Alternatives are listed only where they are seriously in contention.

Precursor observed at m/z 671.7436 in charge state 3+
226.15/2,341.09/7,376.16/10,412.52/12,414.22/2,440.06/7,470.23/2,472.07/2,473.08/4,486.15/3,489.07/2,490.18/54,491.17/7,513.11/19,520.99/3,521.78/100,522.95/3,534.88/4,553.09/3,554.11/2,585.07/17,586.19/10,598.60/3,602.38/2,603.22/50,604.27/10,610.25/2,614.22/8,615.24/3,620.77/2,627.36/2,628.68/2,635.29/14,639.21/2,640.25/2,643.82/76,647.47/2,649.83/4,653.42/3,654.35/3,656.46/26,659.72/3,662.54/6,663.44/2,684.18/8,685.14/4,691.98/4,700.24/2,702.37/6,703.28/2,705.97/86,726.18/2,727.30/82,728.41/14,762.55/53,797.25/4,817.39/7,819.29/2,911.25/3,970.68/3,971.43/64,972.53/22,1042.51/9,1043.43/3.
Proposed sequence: [TMT6plex]-LASLLPFPQDVINK[TMT6plex]
Assignment confidence: 0.99
Other contenders: nothing close
Modifications: a TMT 6/10/11-plex tag on the N-terminus and a TMT 6/10/11-plex tag on K14; Molecular formula: C89[13C]8H159N19[15N]2O24; Theoretical neutral mass: 2012.2076 Da; Precursor mass error: +0.7 ppm; Bonds covered: 10 of 13; Neutral mass: 2012.209 Da; Order not fixed by the main ion series: L1-A2, S3-L4, P6-F7
Fragment ions: y7++ (521.78), b11++ (705.97), b5 (727.30), y9++ (643.82), b7 (971.43), y2 (490.18), b12++ (762.55), y3 (603.22), b10++ (656.46), b7 iso1 (972.53), y7-NH3++ or y7-H2O++ (513.11), y9-NH3++ or y9-H2O++ (635.29), b5 iso1 (728.41), y3 iso1 (604.27), y1 (376.16), y7 (1042.51), b4 (614.22), y5 (817.39), y2 iso1 (491.17), y4 (702.37), b8++ (534.88), y7 iso1 (1043.43), b4 iso1 (615.24), b7++ (486.15), y10++ (700.24), y4 iso1 (703.28), b2 (414.22)

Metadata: The sample originates from Homo sapiens. Experimental condition: strain: WM3918; material: melanoma cells; genotype: CRKL overexpression; extract: anti-V5 immunoprecipitation; multiplexed groups: V5-tagged CRKL bait (6 replicates) and untagged CRKL control (5 replicates). Digestion protease: trypsin. These are CID spectra acquired on Orbitrap Fusion Lumos. MS2 resolution: low (0.5 m/z tolerance).